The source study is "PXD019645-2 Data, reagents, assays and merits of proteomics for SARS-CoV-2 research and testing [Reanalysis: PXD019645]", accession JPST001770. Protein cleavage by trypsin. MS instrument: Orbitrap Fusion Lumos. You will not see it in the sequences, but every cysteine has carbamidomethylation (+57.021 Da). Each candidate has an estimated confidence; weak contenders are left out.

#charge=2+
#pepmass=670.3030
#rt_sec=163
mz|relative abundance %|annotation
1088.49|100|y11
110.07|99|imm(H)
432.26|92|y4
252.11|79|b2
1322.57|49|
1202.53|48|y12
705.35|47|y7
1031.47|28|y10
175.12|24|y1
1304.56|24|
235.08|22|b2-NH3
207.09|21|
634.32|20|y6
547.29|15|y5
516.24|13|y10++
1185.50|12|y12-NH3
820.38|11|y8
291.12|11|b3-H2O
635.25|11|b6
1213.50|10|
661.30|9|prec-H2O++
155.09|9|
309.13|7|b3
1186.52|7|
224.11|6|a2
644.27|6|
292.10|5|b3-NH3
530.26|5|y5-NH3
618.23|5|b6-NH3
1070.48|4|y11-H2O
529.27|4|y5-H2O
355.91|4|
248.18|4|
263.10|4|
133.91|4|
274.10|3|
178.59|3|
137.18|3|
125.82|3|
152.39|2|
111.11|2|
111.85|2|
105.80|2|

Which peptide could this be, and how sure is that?
#1 HNGPNDASDGTVR | firm

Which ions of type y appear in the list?
y1, y4, y5, y6, y7, y8, y10, y11 and y12.

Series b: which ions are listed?
b2, b3 and b6.